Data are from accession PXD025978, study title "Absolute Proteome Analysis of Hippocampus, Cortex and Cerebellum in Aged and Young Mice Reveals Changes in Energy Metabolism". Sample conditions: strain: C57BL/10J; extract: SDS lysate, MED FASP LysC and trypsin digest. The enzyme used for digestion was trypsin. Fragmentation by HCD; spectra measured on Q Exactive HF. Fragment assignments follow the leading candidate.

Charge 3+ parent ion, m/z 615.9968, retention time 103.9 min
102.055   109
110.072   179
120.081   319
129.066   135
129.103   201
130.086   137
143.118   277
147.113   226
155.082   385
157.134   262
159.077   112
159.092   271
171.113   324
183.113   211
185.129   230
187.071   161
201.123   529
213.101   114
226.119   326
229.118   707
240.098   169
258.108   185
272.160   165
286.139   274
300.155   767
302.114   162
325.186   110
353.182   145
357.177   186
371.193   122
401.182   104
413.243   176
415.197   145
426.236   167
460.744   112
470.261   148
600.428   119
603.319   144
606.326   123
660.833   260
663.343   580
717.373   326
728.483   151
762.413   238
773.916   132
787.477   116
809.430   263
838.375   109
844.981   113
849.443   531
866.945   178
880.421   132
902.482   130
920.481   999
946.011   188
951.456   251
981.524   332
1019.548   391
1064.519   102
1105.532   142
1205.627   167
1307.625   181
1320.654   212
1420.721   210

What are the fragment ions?
147.11 is y1 +K | 606.33 is y5 | 663.34 is y6 +G | 762.41 is y7 +V | 849.44 is y8 +S | 920.48 is y9 +A | 460.74 is y9^2 | 1019.55 is y10 +V | 1205.63 is y11 +W | 603.32 is y11^2 | 1320.65 is y12 +D | 660.83 is y12^2 | 717.37 is y13^2 +L | 773.92 is y14^2 +L | 809.43 is y15^2 +A | 866.95 is y16^2 +D | 229.12 is b2 +ID | 300.16 is b3 +A | 413.24 is b4 +L | 129.10 is y1-H2O | 130.09 is y1-NH3 | 201.12 is a2 | 272.16 is a3 | 143.12 is internal VA-CO | 157.13 is internal AL-CO | 159.08 is internal AS | 171.11 is internal VA | 185.13 is internal AL | 187.07 is internal DA | 302.11 is internal DW | 401.18 is internal DWV | 415.20 is internal LDW | 102.06 is imm(E) | 159.09 is imm(W)

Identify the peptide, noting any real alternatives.
IDALLDWVASVGSSERK
How sure: 0.99

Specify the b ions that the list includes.
b2, b3 and b4.

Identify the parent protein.
Actin cross-linking family 7 (Macf1, B1ARU4), residues 3712 to 3728.